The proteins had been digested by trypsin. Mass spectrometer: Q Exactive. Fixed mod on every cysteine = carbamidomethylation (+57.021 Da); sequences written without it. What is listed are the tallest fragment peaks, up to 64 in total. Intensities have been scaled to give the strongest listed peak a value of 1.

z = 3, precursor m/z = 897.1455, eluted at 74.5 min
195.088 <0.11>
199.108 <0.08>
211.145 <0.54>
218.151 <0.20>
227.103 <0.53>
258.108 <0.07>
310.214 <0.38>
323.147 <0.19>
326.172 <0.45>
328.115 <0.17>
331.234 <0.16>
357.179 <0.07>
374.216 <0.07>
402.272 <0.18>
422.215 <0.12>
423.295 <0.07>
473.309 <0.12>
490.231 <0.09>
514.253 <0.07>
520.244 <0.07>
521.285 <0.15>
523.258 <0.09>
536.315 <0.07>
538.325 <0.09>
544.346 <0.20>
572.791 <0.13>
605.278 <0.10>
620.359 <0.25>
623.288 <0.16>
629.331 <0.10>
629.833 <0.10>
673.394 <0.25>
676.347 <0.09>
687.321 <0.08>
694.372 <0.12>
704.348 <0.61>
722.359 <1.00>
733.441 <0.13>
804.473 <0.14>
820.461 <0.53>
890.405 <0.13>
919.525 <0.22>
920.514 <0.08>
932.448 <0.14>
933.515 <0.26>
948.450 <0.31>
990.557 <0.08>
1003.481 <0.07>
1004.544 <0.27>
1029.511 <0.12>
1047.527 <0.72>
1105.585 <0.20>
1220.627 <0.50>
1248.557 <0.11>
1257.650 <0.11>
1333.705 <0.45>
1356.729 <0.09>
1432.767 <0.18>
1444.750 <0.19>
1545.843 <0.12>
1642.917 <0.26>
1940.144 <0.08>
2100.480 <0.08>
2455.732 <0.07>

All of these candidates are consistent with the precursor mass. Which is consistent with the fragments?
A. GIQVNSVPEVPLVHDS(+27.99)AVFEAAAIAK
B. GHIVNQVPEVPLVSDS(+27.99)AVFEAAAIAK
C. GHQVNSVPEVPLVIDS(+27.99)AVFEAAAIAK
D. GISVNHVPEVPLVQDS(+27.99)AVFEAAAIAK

C, i.e. GHQVNSVPEVPLVIDS(+27.99)AVFEAAAIAK. Count the b and y ions that match: 11 for A, 13 for B, 26 for C and 11 for D.

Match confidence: 90%
Interpreted peaks: 218.151 y2, 331.234 y3, 402.272 y4, 473.309 y5, 544.346 y6, 673.394 y7, 820.461 y8, 919.525 y9, 990.557 y10, 1105.585 y11, 1220.627 y12, 1333.705 y13, 1432.767 y14, 1545.843 y15, 1642.917 y16, 195.088 b2, 323.147 b3, 422.215 b4, 623.288 b6, 722.359 b7, 948.450 b9, 1047.527 b10, 572.791 b11++, 1257.650 b12, 629.331 b12++, 1356.729 b13, 605.278 b6-H2O, 704.348 b7-H2O, 1029.511 b10-H2O, 199.108 internal-PE-CO, 211.145 internal-PL, 227.103 internal-PE, 310.214 internal-VPL, 326.172 internal-VPE, 423.295 internal-PLVI, 538.325 internal-PLVID, 629.833 b12++ isotope